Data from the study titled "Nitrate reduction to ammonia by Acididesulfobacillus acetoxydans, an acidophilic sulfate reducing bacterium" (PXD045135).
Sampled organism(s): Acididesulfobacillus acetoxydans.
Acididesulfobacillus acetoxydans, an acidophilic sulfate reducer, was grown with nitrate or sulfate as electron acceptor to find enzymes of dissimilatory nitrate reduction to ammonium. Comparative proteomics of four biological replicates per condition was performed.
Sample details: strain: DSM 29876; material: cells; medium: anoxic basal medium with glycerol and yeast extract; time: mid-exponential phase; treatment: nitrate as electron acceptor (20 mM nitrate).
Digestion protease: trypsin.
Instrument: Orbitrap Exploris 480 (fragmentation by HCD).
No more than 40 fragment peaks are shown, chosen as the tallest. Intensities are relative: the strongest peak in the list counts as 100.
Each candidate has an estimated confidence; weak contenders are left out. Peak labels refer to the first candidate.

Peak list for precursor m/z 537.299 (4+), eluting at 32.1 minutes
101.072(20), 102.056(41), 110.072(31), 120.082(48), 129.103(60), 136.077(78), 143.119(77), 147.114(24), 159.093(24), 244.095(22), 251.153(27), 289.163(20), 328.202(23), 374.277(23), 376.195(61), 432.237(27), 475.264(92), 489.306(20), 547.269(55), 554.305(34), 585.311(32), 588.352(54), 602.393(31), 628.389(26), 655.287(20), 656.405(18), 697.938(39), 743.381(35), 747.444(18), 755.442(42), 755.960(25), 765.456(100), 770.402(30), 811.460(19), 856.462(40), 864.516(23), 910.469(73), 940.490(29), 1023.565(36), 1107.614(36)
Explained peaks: y1 +K (147.114) | y3 +KV (374.277) | y4 +D (489.306) | y5 +L (602.393) | y6 +Y (765.456) | y7 +V (864.516) | y9 +DQ (1107.614) | y9++ (554.305) | b8 (811.460) | b9 +E (940.490) | y1-H2O (129.103) | y6-H2O (747.444) | a2 (143.119) | Imm-Q (101.072) | Imm-E (102.056) | Imm-H (110.072) | Imm-Y (136.077)
Rank 1: GLLHYVGAEVDQVYLDKVK (99%)
PTMs: none | Elemental formula: C99H156N24O29 | Calculated monoisotopic mass: 2145.1470 Da | Intensity explained: 43% | Bond coverage: 9 of 18 | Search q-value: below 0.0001 | From protein: Phosphoglucomutase (DEACI_2489, A0A8S0X5N7) | Protein positions: 196-214 | Precursor neutral mass: 2145.167 Da